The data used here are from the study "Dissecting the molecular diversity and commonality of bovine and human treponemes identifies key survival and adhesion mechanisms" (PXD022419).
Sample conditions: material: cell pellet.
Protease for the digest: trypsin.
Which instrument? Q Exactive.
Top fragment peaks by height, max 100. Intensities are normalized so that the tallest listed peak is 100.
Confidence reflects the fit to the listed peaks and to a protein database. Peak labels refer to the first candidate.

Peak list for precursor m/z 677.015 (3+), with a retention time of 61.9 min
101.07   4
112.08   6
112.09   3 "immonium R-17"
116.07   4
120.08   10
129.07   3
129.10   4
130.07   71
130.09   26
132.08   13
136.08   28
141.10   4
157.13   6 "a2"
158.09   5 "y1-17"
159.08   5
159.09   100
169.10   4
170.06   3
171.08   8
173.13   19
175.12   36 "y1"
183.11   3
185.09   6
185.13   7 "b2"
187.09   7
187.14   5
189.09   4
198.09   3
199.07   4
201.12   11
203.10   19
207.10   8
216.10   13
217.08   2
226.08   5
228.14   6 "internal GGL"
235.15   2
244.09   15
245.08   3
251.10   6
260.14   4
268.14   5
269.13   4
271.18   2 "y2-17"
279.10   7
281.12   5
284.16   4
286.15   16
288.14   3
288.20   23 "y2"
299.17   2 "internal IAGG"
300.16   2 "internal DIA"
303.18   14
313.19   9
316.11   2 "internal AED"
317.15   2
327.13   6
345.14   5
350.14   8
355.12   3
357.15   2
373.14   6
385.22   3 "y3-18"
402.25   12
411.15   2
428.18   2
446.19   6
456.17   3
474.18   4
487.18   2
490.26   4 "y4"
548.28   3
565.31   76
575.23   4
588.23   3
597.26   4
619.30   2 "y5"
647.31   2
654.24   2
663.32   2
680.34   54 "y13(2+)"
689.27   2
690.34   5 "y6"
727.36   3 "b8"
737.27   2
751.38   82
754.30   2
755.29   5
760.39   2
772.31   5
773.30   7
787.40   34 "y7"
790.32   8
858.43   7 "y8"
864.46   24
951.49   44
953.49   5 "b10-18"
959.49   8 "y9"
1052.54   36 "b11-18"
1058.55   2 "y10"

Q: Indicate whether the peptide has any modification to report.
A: The answer is no.

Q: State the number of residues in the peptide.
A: 20 residues long.

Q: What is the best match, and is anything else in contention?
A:
#1 LAEDIAGGLMVTAPAESDLR, firm, 99%
Probably mixed in: TTNEENTWTSLADYVQR, charge 3, m/z 676.65; its peaks: b2 203.10, y2 303.18, b3 317.15, y3 402.25, b4 446.19, y4 565.31, b5 575.23, b6 689.27, y6 751.38, b7 790.32, y7 864.46, y8 951.49